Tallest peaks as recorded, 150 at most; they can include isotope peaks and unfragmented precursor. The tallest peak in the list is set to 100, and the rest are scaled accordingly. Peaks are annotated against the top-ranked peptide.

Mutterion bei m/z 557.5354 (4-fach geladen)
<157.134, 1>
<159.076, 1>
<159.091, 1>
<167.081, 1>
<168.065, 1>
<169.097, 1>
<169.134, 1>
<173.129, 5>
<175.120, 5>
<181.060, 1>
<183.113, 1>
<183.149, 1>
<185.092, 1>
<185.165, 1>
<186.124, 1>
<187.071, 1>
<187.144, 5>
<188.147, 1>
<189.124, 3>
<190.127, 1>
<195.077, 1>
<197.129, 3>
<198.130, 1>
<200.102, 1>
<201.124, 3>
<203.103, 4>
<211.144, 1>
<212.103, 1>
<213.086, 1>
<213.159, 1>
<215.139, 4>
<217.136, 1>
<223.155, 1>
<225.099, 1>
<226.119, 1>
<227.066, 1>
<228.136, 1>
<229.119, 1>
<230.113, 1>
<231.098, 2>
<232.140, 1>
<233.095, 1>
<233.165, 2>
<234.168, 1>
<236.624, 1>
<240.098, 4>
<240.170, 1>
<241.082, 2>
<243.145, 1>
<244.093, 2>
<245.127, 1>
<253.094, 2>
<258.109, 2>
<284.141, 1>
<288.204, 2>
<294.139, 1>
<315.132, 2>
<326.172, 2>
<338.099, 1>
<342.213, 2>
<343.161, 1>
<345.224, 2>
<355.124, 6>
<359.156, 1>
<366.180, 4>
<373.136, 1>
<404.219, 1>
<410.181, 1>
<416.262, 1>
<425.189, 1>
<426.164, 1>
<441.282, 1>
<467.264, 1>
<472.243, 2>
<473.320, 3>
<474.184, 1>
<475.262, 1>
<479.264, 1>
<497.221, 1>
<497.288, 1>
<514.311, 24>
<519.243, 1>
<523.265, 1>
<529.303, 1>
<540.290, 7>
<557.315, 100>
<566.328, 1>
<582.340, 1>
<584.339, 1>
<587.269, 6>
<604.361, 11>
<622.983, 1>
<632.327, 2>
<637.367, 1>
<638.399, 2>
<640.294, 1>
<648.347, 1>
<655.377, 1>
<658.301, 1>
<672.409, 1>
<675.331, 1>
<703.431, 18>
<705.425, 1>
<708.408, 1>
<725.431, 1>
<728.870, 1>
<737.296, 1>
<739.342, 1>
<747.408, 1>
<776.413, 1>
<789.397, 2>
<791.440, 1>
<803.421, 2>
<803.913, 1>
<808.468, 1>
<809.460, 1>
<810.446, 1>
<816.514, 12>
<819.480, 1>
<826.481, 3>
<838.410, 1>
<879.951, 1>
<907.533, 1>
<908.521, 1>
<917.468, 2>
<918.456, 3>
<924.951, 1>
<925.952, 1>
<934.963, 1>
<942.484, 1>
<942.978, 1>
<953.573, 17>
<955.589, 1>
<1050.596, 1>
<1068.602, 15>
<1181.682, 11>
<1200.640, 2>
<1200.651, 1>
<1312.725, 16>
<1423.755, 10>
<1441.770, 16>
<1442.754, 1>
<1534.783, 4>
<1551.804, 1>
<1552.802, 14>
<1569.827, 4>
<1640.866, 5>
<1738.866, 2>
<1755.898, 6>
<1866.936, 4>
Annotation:
y1	175.120
y2	288.204
y3	473.320
y4	604.361
y5	703.431
y6	816.514
y7	953.573
y8	1068.602
y9	1181.682
y10	1312.725
y11	1441.770
y12	1569.827
y13	1640.866
y14	1755.898
y15^2	942.484
b2	215.139
b4	472.243
b5	587.269
b6	658.301
y8-H2O	1050.596
y9-H2O^2	582.340
y10-NH3^2	648.347
y11-H2O	1423.755
y12-H2O	1551.804
y12-NH3	1552.802
y12-H2O^2	776.413
y14-NH3	1738.866
y15-NH3	1866.936
b2-H2O	197.129
b3-H2O	326.172
b6-H2O	640.294
a2	187.144
internal-DA-CO	159.076
internal-LV-CO	185.165
internal-DA	187.071
internal-AQ	200.102
internal-ID-CO	201.124
internal-TE-CO	203.103
internal-TE-H2O	213.086
internal-LV	213.159
internal-DH-CO	225.099
internal-ID	229.119
internal-EQ-CO	230.113
internal-TE	231.098
internal-EQ-H2O	240.098
internal-QD	244.093
internal-DH	253.094
internal-EQ	258.109
internal-QDA	315.132
internal-EQD-H2O	355.124
internal-TEQ	359.156
internal-IDH	366.180
internal-EQD	373.136
internal-TEQD	474.184
internal-IDHL	479.264
internal-MIDH	497.221
a2 M+1	188.147
b2-H2O M+1	198.130
y15^2 M+1	942.978
Rank 1: ITEQDAQEMIDHLVMK(cam)LR, probability 70%

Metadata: Taxonomy: Enterobacter cloacae. Sample conditions: strain: ATCC 23355; material: cell lysate; extract: streptavidin enrichment of click-labelled proteins. For digestion, trypsin was used. Instrument for these spectra: Q Exactive Plus. Peaks come from MaxQuant's processed lists, in which most multiply charged fragments are given as 1+.